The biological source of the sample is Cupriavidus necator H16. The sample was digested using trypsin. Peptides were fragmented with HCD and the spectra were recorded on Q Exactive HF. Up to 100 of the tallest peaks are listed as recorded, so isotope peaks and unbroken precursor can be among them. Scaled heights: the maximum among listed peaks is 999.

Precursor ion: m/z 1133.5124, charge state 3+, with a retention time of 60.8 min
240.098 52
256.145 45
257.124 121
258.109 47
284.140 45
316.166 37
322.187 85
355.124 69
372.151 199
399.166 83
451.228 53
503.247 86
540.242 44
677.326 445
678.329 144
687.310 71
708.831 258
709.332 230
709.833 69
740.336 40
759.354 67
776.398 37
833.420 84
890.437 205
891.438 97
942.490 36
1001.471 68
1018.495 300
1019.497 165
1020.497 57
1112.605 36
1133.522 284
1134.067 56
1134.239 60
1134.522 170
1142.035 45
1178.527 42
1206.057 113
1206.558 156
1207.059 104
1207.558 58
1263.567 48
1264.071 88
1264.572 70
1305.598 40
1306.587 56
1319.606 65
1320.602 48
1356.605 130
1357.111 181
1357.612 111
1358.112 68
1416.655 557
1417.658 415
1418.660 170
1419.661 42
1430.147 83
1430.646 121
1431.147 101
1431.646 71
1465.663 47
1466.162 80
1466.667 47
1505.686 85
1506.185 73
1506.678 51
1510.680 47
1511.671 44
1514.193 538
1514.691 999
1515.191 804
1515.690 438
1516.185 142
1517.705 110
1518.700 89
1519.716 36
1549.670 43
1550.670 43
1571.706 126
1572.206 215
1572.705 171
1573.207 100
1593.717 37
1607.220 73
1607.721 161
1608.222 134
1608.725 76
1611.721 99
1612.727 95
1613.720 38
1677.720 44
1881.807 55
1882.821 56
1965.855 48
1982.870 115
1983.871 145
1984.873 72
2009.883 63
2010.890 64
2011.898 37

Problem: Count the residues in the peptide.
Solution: 29 residues long.

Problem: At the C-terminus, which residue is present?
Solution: R, that is, arginine.

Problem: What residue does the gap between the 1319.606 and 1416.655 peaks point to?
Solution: The observed gap, 97.049, agrees with the residue mass of proline (P), 97.053.

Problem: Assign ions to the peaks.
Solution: 322.187 is y2, 451.228 is y3, 677.326 is y5, 776.398 is y6, 833.420 is y7, 890.437 is y8, 1018.495 is y9, 1319.606 is y11, 1416.655 is y12, 708.831 is y12++, 1517.705 is y13, 759.354 is y13++, 1206.057 is y20++, 1263.567 is y21++, 1356.605 is y22++, 1430.147 is y23++, 1465.663 is y24++, 1514.193 is y25++, 1571.706 is y26++, 1607.220 is y27++, 257.124 is b3, 372.151 is b4, 540.242 is b6, 687.310 is b7, 1549.670 is b13, 1677.720 is b14, 1881.807 is b16, 1982.870 is b17, 1001.471 is y9-NH3, 1505.686 is y25-NH3++, 240.098 is b3-NH3, 355.124 is b4-NH3, 1965.855 is b17-NH3, 256.145 is internal-PW-CO, 258.109 is internal-EQ, 284.140 is internal-PW, 316.166 is internal-PAF, 399.166 is internal-PWD, 678.329 is y5 isotope, 709.332 is y12++ isotope, 709.833 is y12++ 2nd isotope, 891.438 is y8 isotope, 1019.497 is y9 isotope, 1020.497 is y9 2nd isotope, 1206.558 is y20++ isotope, 1207.059 is y20++ 2nd isotope, 1207.558 is y20++ 3rd isotope, 1264.071 is y21++ isotope, 1264.572 is y21++ 2nd isotope, 1320.602 is y11 isotope, 1357.111 is y22++ isotope, 1357.612 is y22++ 2nd isotope, 1358.112 is y22++ 3rd isotope, 1417.658 is y12 isotope, 1418.660 is y12 2nd isotope, 1419.661 is y12 3rd isotope, 1430.646 is y23++ isotope, 1431.147 is y23++ 2nd isotope, 1431.646 is y23++ 3rd isotope, 1466.162 is y24++ isotope, 1466.667 is y24++ 2nd isotope, 1506.185 is y25-NH3++ isotope, 1506.678 is y25-NH3++ 2nd isotope, 1514.691 is y25++ isotope, 1515.191 is y25++ 2nd isotope, 1515.690 is y25++ 3rd isotope, 1518.700 is y13 isotope, 1550.670 is b13 isotope, 1572.206 is y26++ isotope, 1572.705 is y26++ 2nd isotope, 1573.207 is y26++ 3rd isotope, 1607.721 is y27++ isotope, 1608.222 is y27++ 2nd isotope, 1608.725 is y27++ 3rd isotope, 1882.821 is b16 isotope, 1983.871 is b17 isotope, 1984.873 is b17 2nd isotope

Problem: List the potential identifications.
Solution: {"NAADPAFWDERFEQGFTPWDQGGVPEEFR": "99%"}

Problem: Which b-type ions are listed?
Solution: b3, b4, b6, b7, b13, b14, b16 and b17.

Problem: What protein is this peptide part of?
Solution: Methyltransferase domain-containing protein (H16_A0449, Q0KEH2), residues 15 to 43.

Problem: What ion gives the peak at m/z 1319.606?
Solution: The signal at m/z 1319.606 corresponds to y11, namely the last 11 residues (WDQGGVPEEFR), charge 1+.